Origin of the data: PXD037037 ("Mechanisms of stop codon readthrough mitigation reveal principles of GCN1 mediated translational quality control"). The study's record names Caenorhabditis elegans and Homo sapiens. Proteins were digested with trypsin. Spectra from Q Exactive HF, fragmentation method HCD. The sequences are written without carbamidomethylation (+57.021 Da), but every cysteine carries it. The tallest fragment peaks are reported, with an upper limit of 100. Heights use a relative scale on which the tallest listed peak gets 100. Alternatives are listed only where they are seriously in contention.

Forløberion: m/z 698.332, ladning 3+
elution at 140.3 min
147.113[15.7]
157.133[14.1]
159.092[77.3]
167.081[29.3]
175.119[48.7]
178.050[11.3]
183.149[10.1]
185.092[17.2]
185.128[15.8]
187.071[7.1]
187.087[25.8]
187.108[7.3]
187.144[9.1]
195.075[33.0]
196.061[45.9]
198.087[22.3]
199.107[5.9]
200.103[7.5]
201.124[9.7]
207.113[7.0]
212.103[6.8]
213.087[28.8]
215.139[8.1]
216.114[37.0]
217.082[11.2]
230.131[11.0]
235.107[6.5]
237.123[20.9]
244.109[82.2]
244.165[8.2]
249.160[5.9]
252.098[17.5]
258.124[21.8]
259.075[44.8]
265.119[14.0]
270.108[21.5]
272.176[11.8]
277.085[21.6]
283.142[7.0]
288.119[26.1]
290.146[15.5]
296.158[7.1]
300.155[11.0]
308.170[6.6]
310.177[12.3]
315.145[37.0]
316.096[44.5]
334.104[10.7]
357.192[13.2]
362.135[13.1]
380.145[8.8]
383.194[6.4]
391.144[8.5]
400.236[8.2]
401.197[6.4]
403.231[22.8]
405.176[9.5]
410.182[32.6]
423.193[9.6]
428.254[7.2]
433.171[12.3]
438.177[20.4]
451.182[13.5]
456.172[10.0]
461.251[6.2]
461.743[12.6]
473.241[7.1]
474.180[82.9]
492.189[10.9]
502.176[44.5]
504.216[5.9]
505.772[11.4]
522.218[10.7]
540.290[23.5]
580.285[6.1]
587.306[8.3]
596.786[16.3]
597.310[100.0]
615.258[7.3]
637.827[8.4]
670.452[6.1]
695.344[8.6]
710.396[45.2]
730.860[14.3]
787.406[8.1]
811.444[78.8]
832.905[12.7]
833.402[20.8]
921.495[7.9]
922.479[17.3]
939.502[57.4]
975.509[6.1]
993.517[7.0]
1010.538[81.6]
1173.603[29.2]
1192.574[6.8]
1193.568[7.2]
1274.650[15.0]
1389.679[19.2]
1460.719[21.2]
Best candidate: EM[+15.9949]GWIADTYAQTIGHLDR (99%)
Modified residues: oxidation on M2 | Elemental formula: C91H137N25O30S | Share of listed intensity explained: 65% | Bond coverage: 16 of 17 | From protein: Glutamate dehydrogenase (gdh-1, Q23621) | Location: 210-227 | Precursor neutral mass: 2091.974 Da
Annotation: 175.119: y1, 290.146: y2, 403.231: y3, 540.290: y4, 597.310: y5, 710.396: y6, 811.444: y7, 939.502: y8, 1010.538: y9, 505.772: y9²⁺, 1173.603: y10, 587.306: y10²⁺, 1274.650: y11, 637.827: y11²⁺, 1389.679: y12, 695.344: y12²⁺, 1460.719: y13, 730.860: y13²⁺, 787.406: y14²⁺, 277.085: b2, 334.104: b3, 580.285: y5-NH3, 921.495: y8-H2O, 922.479: y8-NH3, 461.251: y8-H2O²⁺, 461.743: y8-NH3²⁺, 993.517: y9-NH3, 213.087: b2-CH4SO, 259.075: b2-H2O, 270.108: b3-CH4SO, 316.096: b3-H2O, 502.176: b4-H2O, 615.258: b5-H2O, 157.133: int IA-CO, 185.128: int IA, 187.071: int AD, 187.144: int TI-CO, 200.103: int AQ, 207.113: int YA-CO, 215.139: int TI, 216.114: int GW-CO, 217.082: int DT, 235.107: int YA, 237.123: int TY-CO, 244.109: int GW, 265.119: int TY, 288.119: int ADT, 300.155: int IAD, 308.170: int IGH, 357.192: int GWI, 362.135: int DTY-H2O, 380.145: int DTY, 391.144: int M[+15.9949]GW, 451.182: int ADTY, 159.092: imm(W)